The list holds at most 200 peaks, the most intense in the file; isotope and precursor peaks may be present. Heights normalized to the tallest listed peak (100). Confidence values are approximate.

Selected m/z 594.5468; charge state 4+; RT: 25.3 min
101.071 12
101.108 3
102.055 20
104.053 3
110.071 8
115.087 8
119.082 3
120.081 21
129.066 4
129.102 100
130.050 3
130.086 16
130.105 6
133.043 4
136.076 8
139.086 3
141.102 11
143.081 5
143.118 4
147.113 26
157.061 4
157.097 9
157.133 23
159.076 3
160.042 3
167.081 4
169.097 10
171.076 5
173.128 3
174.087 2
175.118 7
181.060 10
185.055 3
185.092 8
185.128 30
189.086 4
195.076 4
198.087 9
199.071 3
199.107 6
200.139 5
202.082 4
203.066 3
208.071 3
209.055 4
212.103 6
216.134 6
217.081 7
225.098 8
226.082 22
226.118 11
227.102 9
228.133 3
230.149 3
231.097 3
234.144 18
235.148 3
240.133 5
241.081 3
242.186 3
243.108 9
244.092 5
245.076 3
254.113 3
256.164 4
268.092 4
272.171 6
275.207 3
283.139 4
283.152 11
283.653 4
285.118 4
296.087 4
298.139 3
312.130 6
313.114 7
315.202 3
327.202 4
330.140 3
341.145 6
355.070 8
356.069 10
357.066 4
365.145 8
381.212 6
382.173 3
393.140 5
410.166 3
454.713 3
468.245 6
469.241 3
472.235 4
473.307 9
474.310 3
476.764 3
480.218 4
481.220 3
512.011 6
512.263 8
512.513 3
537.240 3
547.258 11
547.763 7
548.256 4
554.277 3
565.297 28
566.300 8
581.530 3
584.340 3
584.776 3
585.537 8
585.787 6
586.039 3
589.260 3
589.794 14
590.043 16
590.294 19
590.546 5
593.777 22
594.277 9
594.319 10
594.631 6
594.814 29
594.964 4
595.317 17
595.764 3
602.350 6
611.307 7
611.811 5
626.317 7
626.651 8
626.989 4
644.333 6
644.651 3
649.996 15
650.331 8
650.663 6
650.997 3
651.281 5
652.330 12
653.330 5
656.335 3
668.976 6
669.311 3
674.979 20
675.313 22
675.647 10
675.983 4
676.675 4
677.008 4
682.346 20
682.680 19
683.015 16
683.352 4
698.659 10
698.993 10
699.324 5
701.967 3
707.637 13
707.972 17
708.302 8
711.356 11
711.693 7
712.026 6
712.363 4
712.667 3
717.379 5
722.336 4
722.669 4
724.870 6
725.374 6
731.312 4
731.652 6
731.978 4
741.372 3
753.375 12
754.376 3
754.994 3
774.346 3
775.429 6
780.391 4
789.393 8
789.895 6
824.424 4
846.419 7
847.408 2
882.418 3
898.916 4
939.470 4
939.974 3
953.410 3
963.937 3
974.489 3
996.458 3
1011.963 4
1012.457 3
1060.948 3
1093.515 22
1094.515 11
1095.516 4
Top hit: QNSPAGNKENIKPNETSPSFSK isolated at M+1
Confidence: very likely, 90%
Mods: none; Formula: C100H160N30O37; Monoisotopic mass: 2373.1561 Da; Bonds covered: 17 of 21; Protein: Ataxin-2 (ATXN2, Q99700); Residues: 756-777; Neutral mass: 2374.158 Da (M+1 peak)
Peak labels:
* 129.102 = y_1-H2O
* 565.297 = y_5
* 147.113 = y_1
* 1093.515 = y_10
* 226.082 = b_2-NH3
* 120.081 = immonium F
* 102.055 = immonium E
* 682.346 = y_19^3
* 590.294 = precursor-NH3^4 iso1
* 682.680 = y_19^3 iso1
* 234.144 = y_2
* 590.043 = precursor-NH3^4
* 683.015 = y_19^3 iso2
* 130.086 = y_1-NH3
* 649.996 = y_18^3
* 589.794 = precursor-H2O^4
* 652.330 = y_6
* 753.375 = y_7
* 101.071 = a_1
* 1094.515 = y_10 iso1
* 547.258 = y_10^2
* 226.118 = int(PAG)
* 711.356 = y_20^3
* 283.152 = y_5^2
* 243.108 = b_2
* 650.331 = y_18^3 iso1
* 225.098 = b_2-H2O
* 512.263 = y_19^4 iso1
* 789.393 = y_14^2
* 566.300 = y_5 iso1
* 626.651 = y_17^3 iso1
* 547.763 = y_10^2 iso1
* 313.114 = b_3-NH3
* 611.307 = y_11^2
* 711.693 = y_20^3 iso1
* 626.317 = y_17^3
* 725.374 = y_13^2 iso1
* 789.895 = y_14^2 iso1
* 341.145 = int(PNE)
* 712.026 = y_20^3 iso2
* 650.663 = y_18^3 iso2
* 312.130 = b_3-H2O
* 130.105 = y_1-H2O iso1
* 381.212 = y_3
* 468.245 = y_4
* 216.134 = y_2-H2O
* 512.011 = y_19^4
* 724.870 = y_13^2
* 611.811 = y_11^2 iso1
* 590.546 = precursor-NH3^4 iso2
* 653.330 = y_6 iso1
* 651.281 = b_7-H2O
* 780.391 = y_14-H2O^2
* 1095.516 = y_10 iso2
* 712.363 = y_20^3 iso3
* 480.218 = b_5-H2O
* 683.352 = y_19^3 iso3
* 283.653 = y_5^2 iso1
* 626.989 = y_17^3 iso2
* 754.376 = y_7 iso1
* 330.140 = b_3
* 537.240 = b_6-H2O
* 974.489 = y_18^2
* 882.418 = y_8
* 469.241 = int(KPNE)
* 235.148 = y_2 iso1
* 512.513 = y_19^4 iso2
* 101.108 = immonium K
* 410.166 = b_4-NH3
* 454.713 = b_9-H2O^2
* 996.458 = y_9
* 650.997 = y_18^3 iso3
* 481.220 = b_5-H2O iso1

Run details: The sample under study is from Homo sapiens. Conditions of this sample: method: strong cation exchange fractionation; extract: strong cation exchange peptide fraction; fraction: SCX fraction 4. Proteolytic enzyme: trypsin. MS2 fragmentation method: HCD.